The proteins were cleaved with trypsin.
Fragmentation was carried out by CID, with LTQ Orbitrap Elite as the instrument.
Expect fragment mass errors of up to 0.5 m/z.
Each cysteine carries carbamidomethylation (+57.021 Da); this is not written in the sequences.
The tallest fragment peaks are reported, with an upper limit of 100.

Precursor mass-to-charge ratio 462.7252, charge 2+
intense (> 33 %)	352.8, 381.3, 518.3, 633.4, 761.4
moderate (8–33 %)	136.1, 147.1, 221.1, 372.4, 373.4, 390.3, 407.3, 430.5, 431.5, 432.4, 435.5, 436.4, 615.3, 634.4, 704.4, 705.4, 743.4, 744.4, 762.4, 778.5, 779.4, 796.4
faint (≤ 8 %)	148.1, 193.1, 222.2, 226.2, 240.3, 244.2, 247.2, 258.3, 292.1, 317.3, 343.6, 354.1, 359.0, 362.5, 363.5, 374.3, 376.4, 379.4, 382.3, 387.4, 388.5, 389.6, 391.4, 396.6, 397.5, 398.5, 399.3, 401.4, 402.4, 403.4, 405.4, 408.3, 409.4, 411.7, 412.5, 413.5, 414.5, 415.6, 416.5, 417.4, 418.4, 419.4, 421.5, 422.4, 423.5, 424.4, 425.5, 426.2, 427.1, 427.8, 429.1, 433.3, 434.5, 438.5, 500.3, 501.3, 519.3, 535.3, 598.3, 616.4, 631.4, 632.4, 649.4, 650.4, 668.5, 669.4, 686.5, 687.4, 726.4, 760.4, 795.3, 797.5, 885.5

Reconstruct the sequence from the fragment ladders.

The precursor appears at m/z 462.7252 with charge 2+; its neutral mass is 923.436 Da.

Series: y; read from: C-terminus; start: water plus a proton (19.018):
y1 147.1: +128.1 = K/Q
y3 390.3: +243.2 = a gap consistent with D + K/Q, or E + N, or G + W, or R + S
y4 518.3: +128.0 = K/Q
y5 633.4: +115.1 = D
y6 704.4: +71.0 = A
y7 761.4: +57.0 = G
From: last y ion; to: whole peptide (MH+); difference: 163.0 = Y

The b-ion series, read from the N-terminus, with a start of 1.007 (one proton):
b2 221.1: +220.1 = a gap consistent with G + Y
b(n) 407.3: +186.2 = a gap consistent with W, or A + D, or E + G, or S + V
b(n) 535.3: +128.0 = K/Q
b(n) 649.4: +114.1 = N
b(n) 778.5: +129.1 = E
The last b ion falls 127.9 short of MH+ minus water, which corresponds to K/Q

The assignment is YGADKNEK, and calculation gives its mass as 923.435 Da. These steps cannot tell K from Q.

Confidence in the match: almost certain
Annotation: 381.3 y7²⁺; 761.4 y7; 518.3 y4; 352.8 y6²⁺; 633.4 y5; 704.4 y6; 221.1 b2; 407.3 b4; 778.5 b7; 390.3 y3; 762.4 y7 M+1; 779.4 b7 M+1; 705.4 y6 M+1; 743.4 y7-H2O; 634.4 y5 M+1; 615.3 y5-H2O; 147.1 y1; 519.3 y4 M+1; 193.1 a2; 687.4 y6-NH3; 500.3 y4-H2O; 535.3 b5; 408.3 b4 M+1; 631.4 b6-H2O; 649.4 b6; 760.4 b7-H2O; 391.4 y3 M+1